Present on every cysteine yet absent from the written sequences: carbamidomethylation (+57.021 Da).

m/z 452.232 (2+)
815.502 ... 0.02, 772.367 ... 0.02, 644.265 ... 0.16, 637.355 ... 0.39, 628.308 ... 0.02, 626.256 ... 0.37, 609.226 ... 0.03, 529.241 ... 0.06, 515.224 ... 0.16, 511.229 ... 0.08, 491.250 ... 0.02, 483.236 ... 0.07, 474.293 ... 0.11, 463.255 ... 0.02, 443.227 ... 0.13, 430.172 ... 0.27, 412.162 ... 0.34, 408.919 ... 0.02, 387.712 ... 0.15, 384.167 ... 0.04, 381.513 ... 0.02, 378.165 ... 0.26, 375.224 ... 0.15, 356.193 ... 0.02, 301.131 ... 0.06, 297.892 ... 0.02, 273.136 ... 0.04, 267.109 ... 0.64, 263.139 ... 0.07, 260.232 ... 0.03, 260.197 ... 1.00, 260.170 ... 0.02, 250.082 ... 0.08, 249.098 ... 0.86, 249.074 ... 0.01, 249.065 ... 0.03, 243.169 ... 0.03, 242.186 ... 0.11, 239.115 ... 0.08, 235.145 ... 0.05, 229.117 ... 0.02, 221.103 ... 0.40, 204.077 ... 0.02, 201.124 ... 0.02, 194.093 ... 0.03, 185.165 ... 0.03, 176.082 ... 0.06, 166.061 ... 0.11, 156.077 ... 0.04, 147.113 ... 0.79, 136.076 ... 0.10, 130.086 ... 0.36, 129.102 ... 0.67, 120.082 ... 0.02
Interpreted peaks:
147.113  y1 +K
260.197  y2 +L
375.224  y3 +D
474.293  y4 +V
637.355  y5 +Y
387.712  y6 2+ +H
267.109  b2 +EH
430.172  b3 +Y
529.241  b4 +V
644.265  b5 +D
129.102  y1-H2O
130.086  y1-NH3
242.186  y2-H2O
243.169  y2-NH3
249.098  b2-H2O
412.162  b3-H2O
511.229  b4-H2O
626.256  b5-H2O
239.115  a2
443.227  parent-H2O 2+
201.124  internal DL-CO
229.117  internal DL
235.145  internal YV-CO
263.139  internal YV
273.136  internal HY-CO
301.131  internal HY
378.165  internal YVD
491.250  internal YVDL
515.224  internal HYVD
136.076  imm(Y)
Interpretation: EHYVDLK [99%]
Monoisotopic mass: 902.4498 Da
Intensity explained: 86%
Bond coverage: 6 of 6
Order not fixed by the main ion series: none

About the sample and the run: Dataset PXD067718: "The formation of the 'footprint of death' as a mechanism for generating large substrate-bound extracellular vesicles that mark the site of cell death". Sample organism: Homo sapiens. Experimental condition: strain: A431; treatment: BH3-mimetic cocktail (ABT-737 plus S63845); dose: 2.5 µM ABT-737, 0.5 µM S63845. Protein cleavage by trypsin. Which instrument and fragmentation? Orbitrap Eclipse and HCD.